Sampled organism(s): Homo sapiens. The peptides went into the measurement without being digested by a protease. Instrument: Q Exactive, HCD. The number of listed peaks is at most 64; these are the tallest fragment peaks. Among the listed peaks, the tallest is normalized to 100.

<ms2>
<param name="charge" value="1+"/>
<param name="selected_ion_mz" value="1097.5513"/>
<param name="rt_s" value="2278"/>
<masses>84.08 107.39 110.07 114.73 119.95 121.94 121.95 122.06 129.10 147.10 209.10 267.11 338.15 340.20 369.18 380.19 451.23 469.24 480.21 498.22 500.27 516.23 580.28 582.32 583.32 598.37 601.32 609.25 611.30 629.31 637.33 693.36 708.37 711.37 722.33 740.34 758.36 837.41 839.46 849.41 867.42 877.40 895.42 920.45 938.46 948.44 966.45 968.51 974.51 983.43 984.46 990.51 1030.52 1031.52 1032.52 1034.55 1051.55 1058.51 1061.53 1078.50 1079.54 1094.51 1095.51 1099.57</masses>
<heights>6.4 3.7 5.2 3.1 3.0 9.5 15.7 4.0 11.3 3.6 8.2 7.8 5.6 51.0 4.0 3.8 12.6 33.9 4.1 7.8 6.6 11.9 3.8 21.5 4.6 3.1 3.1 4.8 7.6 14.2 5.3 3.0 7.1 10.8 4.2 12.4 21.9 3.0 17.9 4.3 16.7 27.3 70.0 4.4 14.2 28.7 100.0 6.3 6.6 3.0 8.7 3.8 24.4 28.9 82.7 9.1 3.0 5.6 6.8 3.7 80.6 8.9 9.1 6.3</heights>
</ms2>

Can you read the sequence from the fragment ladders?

Precursor neutral mass is 1096.544 Da (m/z 1097.5513, charge state 1+).

Reading the y ions from the C-terminus, with water plus a proton (19.018) as the start:
y? 340.20: +321.18 = a stretch of undetermined residues
y? 469.24: +129.04 = E
y? 582.32: +113.08 = L/I
y? 711.37: +129.05 = E
y? 839.46: +128.09 = K
y? 968.51: +129.05 = E
MH+ - last y ion: 129.04 = E

b ladder as read from the N-terminus, with a proton (1.007) as the base:
b? 516.23: +515.22 = a stretch of undetermined residues
b? 629.31: +113.08 = L/I
b? 758.36: +129.05 = E
b? 895.42: +137.06 = H
b? 966.45: +71.03 = A
From the last b ion to the whole peptide (MH+, less water): 113.09 = L/I

The matched sequence, EEKEIEHAL, has a theoretical mass of 1096.540 Da. The steps do not tell L from I, so the letters chosen there are not shown by the ladders.

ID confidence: 0.99
Assignments:
  966.45 b8
  1079.54 precursor-H2O
  895.42 b7
  340.20 y3
  469.24 y4
  948.44 b8-H2O
  877.40 b7-H2O
  758.36 b6
  582.32 y5
  839.46 y7
  867.42 a7
  629.31 b5
  938.46 a8
  451.23 y4-H2O
  740.34 b6-H2O
  516.23 b4
  711.37 y6
  209.10 HA internal
  267.11 EH internal
  498.22 b4-H2O
  611.30 b5-H2O
  500.27 EKEI internal
  84.08 Imm-K-NH3
  968.51 y8
  338.15 EHA internal
  110.07 Imm-H
  380.19 IEH internal
  601.32 a5
  693.36 y6-H2O